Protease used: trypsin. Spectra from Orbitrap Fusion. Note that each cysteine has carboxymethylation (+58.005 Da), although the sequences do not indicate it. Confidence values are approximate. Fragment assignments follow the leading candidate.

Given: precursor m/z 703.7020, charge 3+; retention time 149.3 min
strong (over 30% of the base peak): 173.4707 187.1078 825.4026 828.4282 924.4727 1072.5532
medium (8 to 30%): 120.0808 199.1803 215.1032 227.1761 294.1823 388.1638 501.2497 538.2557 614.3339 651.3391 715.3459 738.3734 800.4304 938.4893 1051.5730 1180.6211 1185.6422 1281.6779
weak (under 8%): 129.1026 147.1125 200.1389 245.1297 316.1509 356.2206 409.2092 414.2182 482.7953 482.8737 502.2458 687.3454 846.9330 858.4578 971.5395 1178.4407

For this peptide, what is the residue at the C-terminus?
K, that is, lysine.

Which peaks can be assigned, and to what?
147.1125,y_1+ +K
294.1823,y_2+ +F
409.2092,y_3+ +D
538.2557,y_4+ +E
651.3391,y_5+ +I
738.3734,y_6+ +S
825.4026,y_7+ +S
924.4727,y_8+ +V
1281.6779,y_11+ +PFL
215.1032,b_2+ +DV
715.3459,b_6+
828.4282,b_7+ +I
1072.5532,b_9+ +PF
1185.6422,b_10+ +L
129.1026,y_1-H2O+
187.1078,a_2+
687.3454,a_6+
800.4304,a_7+
245.1297,int PF
388.1638,int SYH
414.2182,int YHI
501.2497,int LSYH
120.0808,immonium F

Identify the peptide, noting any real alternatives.
DVLSYHIPFLVSSIEDFK
Confidence: 99%

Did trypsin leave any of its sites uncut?
Missed cleavages: none.